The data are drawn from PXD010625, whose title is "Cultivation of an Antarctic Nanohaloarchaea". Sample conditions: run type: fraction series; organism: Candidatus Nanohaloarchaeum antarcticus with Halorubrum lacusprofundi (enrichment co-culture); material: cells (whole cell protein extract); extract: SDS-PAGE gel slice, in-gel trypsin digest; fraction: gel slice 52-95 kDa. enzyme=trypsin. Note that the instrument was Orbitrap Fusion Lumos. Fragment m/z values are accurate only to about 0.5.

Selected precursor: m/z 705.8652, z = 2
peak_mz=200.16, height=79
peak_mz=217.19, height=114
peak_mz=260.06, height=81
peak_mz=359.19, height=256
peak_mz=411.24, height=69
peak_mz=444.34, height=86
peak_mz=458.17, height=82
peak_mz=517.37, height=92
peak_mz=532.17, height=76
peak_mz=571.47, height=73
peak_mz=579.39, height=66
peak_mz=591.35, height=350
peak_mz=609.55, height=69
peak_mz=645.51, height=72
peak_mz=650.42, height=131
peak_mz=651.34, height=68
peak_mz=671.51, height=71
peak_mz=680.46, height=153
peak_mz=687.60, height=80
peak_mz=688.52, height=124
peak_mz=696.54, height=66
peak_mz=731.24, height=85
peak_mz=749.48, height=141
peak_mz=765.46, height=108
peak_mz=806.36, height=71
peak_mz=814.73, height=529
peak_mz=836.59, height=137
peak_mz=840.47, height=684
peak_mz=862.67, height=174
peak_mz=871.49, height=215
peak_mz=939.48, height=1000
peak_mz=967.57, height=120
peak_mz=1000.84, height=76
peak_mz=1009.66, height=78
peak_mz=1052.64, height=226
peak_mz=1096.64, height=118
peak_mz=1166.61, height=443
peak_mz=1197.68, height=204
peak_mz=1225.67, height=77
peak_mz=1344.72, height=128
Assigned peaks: [(517.37, "y(5)"), (680.46, "y(6) +Y"), (840.47, "y(7) +C[+57.0215]"), (939.48, "y(8) +V"), (1052.64, "y(9) +I"), (1166.61, "y(10) +N"), (359.19, "b(3) +MLN"), (571.47, "b(5) +IV"), (217.19, "a(2)"), (444.34, "a(4)")]
Best match: MLNIVC[+57.0215]YALSAR (almost certain, 99%)
PTMs: carbamidomethylation on C6
Intensity explained: 46%
Bonds covered: 6 of 11
Precursor neutral mass: 1409.716 Da
Order not shown by the fragments: M1-L2, A8-R12